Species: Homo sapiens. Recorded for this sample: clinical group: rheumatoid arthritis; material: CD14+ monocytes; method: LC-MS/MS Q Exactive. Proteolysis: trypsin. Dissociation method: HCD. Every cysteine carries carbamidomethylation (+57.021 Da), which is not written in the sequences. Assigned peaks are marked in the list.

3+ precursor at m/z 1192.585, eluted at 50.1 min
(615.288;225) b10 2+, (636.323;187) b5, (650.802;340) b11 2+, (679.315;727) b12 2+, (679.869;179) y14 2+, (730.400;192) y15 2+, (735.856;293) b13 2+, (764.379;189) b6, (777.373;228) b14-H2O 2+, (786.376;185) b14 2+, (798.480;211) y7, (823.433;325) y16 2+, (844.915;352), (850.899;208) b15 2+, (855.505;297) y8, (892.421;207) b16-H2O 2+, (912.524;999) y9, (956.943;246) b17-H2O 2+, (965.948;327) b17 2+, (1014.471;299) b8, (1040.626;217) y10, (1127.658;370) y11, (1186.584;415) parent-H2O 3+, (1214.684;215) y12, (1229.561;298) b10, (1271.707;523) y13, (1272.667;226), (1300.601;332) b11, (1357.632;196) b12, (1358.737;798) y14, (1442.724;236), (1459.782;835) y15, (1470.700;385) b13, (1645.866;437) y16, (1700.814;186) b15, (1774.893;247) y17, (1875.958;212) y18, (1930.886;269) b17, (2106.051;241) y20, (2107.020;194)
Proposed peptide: RVEHNQSYSQAGITETEWTSGSSKGGPLQALTR, probability 0.99
Molecular formula: C151H239N47O54
Backbone bonds with an ion: 20 of 32
Precursor neutral mass: 3574.733 Da
Order not fixed by the main ion series: R1-N5, S7-Y8, S9-Q10, P27-R33